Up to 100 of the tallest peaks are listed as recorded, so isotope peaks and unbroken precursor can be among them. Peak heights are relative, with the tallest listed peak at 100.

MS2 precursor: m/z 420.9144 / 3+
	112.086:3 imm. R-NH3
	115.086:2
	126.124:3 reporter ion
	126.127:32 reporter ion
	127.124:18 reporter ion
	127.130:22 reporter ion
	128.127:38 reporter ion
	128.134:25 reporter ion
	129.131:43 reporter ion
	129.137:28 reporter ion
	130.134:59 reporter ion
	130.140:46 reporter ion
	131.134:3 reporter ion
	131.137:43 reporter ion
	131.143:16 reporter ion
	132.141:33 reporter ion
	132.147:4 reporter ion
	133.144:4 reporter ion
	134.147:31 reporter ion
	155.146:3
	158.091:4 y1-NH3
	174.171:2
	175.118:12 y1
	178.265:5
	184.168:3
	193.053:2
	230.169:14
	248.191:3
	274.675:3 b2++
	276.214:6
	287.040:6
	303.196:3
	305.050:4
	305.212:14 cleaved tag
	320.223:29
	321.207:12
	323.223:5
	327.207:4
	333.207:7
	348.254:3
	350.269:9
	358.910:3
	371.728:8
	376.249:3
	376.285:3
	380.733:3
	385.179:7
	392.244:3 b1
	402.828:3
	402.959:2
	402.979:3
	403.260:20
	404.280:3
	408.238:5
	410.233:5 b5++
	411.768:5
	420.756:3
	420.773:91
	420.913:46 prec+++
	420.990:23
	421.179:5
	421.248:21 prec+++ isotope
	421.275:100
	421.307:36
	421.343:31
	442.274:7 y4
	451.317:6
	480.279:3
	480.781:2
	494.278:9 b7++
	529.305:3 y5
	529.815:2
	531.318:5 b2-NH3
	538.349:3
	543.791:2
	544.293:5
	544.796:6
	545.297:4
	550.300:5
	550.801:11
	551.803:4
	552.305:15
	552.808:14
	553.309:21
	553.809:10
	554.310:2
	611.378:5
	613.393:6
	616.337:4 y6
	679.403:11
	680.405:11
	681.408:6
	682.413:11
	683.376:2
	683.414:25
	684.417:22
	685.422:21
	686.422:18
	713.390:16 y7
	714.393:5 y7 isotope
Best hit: (tmtpro)-SRPSSPAVR
Confidence: probable
Modifications: a TMTpro tag on the N-terminus
Molecular formula: C47[13C]7H94N16[15N]2O16
Calculated monoisotopic mass: 1259.7271 Da
Bond coverage: 7 of 8
Order not fixed by the main ion series: P6-A7

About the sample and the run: The sample was digested using trypsin. Precursor fragmentation: HCD.